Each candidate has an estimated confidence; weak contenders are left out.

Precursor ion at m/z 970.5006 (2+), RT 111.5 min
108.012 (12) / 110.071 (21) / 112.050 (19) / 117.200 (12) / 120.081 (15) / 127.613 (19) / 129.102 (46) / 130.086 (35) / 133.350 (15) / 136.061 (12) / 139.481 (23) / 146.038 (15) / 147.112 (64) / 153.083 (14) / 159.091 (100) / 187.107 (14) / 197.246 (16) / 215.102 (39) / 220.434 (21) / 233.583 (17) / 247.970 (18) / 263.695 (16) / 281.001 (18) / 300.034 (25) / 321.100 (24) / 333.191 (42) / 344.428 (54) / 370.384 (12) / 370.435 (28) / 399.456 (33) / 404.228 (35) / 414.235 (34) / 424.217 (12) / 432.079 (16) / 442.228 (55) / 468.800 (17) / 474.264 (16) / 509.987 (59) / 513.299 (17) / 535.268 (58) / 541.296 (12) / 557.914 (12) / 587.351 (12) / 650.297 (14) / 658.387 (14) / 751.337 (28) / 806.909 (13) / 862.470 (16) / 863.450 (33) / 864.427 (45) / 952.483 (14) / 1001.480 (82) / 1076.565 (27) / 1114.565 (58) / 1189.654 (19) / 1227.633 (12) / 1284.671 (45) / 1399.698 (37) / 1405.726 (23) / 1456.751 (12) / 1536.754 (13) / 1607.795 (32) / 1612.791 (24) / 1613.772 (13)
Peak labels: 147.112 [y1], 333.191 [y2], 404.228 [y3], 535.268 [y4], 650.297 [y5], 751.337 [y6], 864.427 [y7], 1001.480 [y8], 1114.565 [y9], 1284.671 [y11], 1399.698 [y12], 806.909 [y15++], 863.450 [y16++], 215.102 [b2], 442.228 [b5], 541.296 [b6], 1076.565 [b11], 1189.654 [b12], 1405.726 [b14], 1536.754 [b15], 1607.795 [b16], 129.102 [y1-H2O], 130.086 [y1-NH3], 424.217 [b5-H2O], 187.107 [a2], 414.235 [a5], 513.299 [a6], 110.071 [immonium H], 159.091 [immonium W]
Peptide: VDLGGVDGLLHITDMAWK
Match probability: 99%
PTMs: none
Mass error: -0.4 ppm
Explained intensity: 61%
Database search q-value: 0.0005
Measured neutral mass: 1938.987 Da

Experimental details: Conditions of this sample: material: cell-free expression reaction (PURE system); time: 16 h at 37 °C; extract: tryptic digest. Peptides were produced with trypsin as the protease. The instrument used was Q Exactive.